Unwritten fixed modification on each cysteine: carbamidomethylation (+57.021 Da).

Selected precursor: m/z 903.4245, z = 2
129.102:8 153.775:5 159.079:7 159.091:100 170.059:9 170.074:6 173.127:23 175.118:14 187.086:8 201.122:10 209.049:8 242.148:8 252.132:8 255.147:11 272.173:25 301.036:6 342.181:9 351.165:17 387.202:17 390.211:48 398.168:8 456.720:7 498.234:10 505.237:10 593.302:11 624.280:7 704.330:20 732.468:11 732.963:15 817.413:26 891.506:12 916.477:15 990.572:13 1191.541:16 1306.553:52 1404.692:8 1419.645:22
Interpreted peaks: 175.118 y1, 390.211 y4, 505.237 y5, 704.330 y7, 817.413 y8, 916.477 y9, 1191.541 y11, 1306.553 y12, 1419.645 y13, 201.122 b2, 387.202 b3, 173.127 a2, 242.148 int(IQ), 159.091 imm(W)
Matches:
1. SIWIDCDVIQADGGTR (confidence 0.99)
PTMs: only the fixed ones
Molecular formula: C76H120N22O27S
Error: -3.8 ppm
Taxon: Nitrospira moscoviensis
Order not fixed by the main ion series: S1-I2, C6-D7, Q10-A11, G13-T15

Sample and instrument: The specimen is from Nitrospira moscoviensis. The sample: run type: fraction series; strain: M-1; genome: NZ_CP011801.1; material: cells; medium: NOB mineral salts medium with nitrite; setting: membrane bioreactor, steady state; extract: soluble protein fraction, high pH reversed-phase fractionated; fraction: high pH fraction 8. The enzyme used for digestion was trypsin. Instrument used: Q Exactive.